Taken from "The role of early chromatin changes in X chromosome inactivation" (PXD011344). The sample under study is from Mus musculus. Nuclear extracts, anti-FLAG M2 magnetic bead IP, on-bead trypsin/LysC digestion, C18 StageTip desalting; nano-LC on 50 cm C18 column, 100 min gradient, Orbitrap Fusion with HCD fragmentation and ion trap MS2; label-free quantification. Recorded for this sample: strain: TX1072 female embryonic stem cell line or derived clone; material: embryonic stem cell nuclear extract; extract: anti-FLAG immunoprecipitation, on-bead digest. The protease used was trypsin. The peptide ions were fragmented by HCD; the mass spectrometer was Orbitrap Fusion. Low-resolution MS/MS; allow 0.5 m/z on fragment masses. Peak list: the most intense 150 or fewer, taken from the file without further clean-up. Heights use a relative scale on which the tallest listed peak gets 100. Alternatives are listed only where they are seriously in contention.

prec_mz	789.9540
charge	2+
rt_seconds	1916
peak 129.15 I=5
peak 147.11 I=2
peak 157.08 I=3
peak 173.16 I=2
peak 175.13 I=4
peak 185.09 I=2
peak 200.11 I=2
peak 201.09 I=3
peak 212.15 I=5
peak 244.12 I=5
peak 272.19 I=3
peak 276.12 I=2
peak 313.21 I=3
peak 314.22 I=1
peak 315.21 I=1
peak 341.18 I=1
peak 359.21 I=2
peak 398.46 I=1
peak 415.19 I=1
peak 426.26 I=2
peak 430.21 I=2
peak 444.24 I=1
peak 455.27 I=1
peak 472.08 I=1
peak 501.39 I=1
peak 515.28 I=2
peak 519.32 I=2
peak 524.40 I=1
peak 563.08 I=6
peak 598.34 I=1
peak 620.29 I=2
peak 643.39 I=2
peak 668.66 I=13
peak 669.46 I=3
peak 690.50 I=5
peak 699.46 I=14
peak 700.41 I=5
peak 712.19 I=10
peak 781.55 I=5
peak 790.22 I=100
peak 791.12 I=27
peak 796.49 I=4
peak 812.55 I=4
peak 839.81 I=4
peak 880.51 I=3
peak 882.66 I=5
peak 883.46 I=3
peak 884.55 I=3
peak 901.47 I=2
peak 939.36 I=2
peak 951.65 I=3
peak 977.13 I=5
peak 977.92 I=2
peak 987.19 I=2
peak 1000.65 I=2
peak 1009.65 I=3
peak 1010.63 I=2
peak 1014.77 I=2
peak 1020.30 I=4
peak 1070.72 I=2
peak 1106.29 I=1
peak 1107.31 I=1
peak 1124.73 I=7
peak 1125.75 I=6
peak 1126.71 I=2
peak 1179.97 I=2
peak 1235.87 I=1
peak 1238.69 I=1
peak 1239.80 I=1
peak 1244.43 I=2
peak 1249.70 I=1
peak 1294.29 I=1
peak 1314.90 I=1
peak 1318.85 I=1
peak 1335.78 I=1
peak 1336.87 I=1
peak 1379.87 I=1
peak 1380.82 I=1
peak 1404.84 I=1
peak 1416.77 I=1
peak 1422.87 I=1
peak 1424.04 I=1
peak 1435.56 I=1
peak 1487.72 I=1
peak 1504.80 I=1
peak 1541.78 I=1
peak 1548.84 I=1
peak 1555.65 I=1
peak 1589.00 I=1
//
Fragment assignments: y1 +R at 175.13 | y6 at 699.46 | y7 +I at 812.55 | y10 +PSK at 1124.73 | y10^2 at 563.08 | y11 +N at 1238.69 | y12 +P at 1335.78 | y12^2 at 668.66 | y13 +S at 1422.87 | y13^2 at 712.19 | b2 +GV at 157.08 | b3 +S at 244.12 | b4 +P at 341.18 | b5 +N at 455.27 | b9 at 880.51 | y9-18 at 1009.65 | y12-17 at 1318.85 | a2 at 129.15 | a4 at 313.21 | a6 at 524.40 | y6 13C at 700.41 | y10 13C at 1125.75 | y12 13C at 1336.87
Best hit: GVSPNPSKIPVLSQR
Posterior probability: 0.99
Modifications: none; Chemical formula: C69H119N21O21; Monoisotopic mass: 1577.8889 Da; Mass error: +2.9 ppm; Share of listed intensity explained: 29%; Bond coverage: 7 of 14; Taxon: Mus musculus; Precursor neutral mass: 1577.893 Da